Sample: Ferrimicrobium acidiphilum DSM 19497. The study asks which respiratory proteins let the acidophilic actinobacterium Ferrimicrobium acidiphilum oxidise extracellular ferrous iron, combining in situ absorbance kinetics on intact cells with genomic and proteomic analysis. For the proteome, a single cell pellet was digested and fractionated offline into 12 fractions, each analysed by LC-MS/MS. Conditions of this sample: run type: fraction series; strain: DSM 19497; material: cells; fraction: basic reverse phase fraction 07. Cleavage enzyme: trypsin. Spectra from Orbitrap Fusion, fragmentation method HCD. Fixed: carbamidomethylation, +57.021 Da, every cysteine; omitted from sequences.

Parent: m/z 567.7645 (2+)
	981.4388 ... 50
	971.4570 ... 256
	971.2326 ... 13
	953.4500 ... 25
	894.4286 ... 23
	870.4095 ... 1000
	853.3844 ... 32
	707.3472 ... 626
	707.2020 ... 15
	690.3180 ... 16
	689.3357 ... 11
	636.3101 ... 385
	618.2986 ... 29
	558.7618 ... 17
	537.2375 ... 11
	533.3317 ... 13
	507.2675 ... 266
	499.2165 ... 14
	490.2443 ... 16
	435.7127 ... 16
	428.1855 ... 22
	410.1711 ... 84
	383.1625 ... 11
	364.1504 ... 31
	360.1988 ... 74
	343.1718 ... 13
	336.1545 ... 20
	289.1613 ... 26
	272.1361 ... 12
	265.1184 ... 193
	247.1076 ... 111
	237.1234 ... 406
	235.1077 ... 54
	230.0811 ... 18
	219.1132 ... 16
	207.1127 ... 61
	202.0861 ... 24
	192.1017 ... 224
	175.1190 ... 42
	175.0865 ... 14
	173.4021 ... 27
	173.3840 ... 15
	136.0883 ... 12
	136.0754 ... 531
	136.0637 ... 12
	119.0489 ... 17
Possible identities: {"YTYAEFANR": "confident"}
Modifications: none
Chemical formula: C52H71N13O16
Monoisotopic mass: 1133.5142 Da
Precursor error: +0.2 ppm
Backbone bonds with an ion: 8 of 8
Measured neutral mass: 1133.514 Da
Residues whose order the peaks leave open: none
Fragment matches:
mz,ion
870.4095,y(7)
707.3472,y(6)
136.0754,Imm-Y
237.1234,a(2)
636.3101,y(5)
507.2675,y(4)
971.4570,y(8)
265.1184,b(2)
247.1076,b(2)-H2O
410.1711,b(3)-H2O
360.1988,y(3)
207.1127,int. YA-CO
235.1077,int. YA
175.1190,y(1)
853.3844,y(7)-NH3
364.1504,int. YAE
618.2986,y(5)-H2O
289.1613,y(2)
953.4500,y(8)-H2O
428.1855,b(3)
336.1545,int. TYA
558.7618,parent-H2O(2+)
490.2443,y(4)-NH3
690.3180,y(6)-NH3
219.1132,int. FA
435.7127,y(7)(2+)
499.2165,b(4)
343.1718,y(3)-NH3
272.1361,y(2)-NH3
689.3357,y(6)-H2O